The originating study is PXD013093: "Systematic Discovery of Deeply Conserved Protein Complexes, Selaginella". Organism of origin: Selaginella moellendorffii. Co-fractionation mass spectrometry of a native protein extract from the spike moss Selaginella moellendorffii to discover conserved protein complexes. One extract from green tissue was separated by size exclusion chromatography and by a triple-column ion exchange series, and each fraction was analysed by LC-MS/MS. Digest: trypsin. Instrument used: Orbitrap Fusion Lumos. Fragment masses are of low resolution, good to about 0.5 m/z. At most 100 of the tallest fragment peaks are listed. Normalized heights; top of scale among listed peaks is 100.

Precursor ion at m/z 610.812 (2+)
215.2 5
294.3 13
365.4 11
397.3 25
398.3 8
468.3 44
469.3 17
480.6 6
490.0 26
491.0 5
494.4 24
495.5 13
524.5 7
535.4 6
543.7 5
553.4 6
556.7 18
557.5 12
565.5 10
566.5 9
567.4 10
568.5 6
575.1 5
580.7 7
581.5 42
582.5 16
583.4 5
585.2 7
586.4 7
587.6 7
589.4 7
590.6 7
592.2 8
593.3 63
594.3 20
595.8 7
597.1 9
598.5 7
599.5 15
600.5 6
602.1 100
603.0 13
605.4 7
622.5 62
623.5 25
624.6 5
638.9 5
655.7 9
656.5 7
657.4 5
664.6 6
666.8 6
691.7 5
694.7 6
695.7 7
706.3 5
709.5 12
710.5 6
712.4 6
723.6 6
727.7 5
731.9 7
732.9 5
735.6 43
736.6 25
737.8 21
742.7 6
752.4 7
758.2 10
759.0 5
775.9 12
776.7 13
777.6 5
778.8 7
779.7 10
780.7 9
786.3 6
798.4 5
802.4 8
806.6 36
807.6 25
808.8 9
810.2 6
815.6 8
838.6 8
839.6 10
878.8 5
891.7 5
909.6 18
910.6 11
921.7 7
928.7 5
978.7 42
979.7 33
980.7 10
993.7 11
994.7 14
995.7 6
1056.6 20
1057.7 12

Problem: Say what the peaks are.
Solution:
- 215.2: a2+
- 294.3: y2+
- 365.4: y3+
- 397.3: b4-H2O+
- 468.3: b5-H2O+
- 469.3: b5-H2O+ isotope
- 490.0: y9++
- 494.4: y4+
- 581.5: b6-H2O+
- 582.5: b6-H2O+ isotope
- 599.5: b6+
- 600.5: b6+ isotope
- 602.1: precursor-H2O++
- 622.5: y5+
- 623.5: y5+ isotope
- 709.5: b7-H2O+
- 735.6: y6+
- 736.6: y6+ isotope
- 806.6: y7+
- 838.6: b8-H2O+
- 839.6: b8-NH3+
- 909.6: b9-H2O+
- 910.6: b9-H2O+ isotope
- 921.7: y8+
- 978.7: y9+
- 979.7: y9+ isotope
- 1056.6: b10-H2O+

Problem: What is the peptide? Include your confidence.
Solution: EIGDALQEAFK
How sure: firm, 99%

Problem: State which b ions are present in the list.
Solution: b6.

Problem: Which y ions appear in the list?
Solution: y2, y3, y4, y5, y6, y7, y8 and y9.